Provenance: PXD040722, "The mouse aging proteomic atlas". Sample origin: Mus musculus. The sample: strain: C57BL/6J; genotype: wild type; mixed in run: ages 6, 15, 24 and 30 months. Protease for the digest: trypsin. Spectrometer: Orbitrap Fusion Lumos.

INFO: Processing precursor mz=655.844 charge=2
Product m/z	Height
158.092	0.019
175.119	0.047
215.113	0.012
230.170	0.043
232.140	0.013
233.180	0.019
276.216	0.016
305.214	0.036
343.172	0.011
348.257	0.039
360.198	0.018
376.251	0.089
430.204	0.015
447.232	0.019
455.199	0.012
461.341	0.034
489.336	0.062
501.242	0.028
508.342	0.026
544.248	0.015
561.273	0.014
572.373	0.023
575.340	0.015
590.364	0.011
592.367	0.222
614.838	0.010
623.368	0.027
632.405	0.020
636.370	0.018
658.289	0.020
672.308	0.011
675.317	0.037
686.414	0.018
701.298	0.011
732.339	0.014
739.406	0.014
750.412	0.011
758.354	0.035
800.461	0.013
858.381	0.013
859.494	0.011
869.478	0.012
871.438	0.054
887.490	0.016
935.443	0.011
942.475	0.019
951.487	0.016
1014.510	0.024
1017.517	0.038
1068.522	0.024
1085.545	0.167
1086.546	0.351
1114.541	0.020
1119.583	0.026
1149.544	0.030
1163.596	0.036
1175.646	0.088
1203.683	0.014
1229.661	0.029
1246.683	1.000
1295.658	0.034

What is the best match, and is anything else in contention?
[TMTpro]-ALM[Oxidation]NNSQGR [very high]

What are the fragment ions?
b1 at 376.251; b2 at 489.336; y8-CH4SO at 871.438; y1 at 175.119; a1 at 348.257; y6 at 675.317; whole tag at 305.214; y7-CH4SO at 758.354; a2 at 461.341; b3-CH4SO at 572.373; y6-NH3 at 658.289; y1-NH3 at 158.092; y4 at 447.232; b3 at 636.370; y3 at 360.198; b4-CH4SO at 686.414; b6-CH4SO at 887.490; b6 at 951.487; y5-NH3 at 544.248; y4-NH3 at 430.204; y5 at 561.273; b5-CH4SO at 800.461; y2 at 232.140; y2-NH3 at 215.113; y8 at 935.443; y3-NH3 at 343.172; b4 at 750.412

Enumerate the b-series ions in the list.
b1, b2, b3, b4 and b6.